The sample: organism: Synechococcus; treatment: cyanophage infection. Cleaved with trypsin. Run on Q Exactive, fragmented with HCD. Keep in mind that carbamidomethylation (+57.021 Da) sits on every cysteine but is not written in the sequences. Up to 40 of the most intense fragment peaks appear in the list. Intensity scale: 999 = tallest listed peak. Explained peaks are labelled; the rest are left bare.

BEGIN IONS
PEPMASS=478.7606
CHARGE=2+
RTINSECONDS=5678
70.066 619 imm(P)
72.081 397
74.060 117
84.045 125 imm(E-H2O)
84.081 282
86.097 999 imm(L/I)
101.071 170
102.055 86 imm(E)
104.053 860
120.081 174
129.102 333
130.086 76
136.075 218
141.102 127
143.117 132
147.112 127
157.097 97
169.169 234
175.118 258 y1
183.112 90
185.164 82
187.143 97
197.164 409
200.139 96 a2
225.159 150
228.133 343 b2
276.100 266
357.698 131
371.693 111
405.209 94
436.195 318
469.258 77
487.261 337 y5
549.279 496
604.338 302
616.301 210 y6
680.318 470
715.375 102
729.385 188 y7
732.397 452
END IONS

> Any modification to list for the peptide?
Nope.

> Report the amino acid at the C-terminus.
Arginine (R).

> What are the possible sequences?
LNLEGPSAR
Posterior probability: 99%
Other possibilities: -

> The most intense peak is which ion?
The m/z 86.097 peak is imm(L/I), meaning the immonium ion of leucine or isoleucine.

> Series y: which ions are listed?
y1, y5, y6 and y7.

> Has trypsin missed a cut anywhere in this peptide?
No site was missed.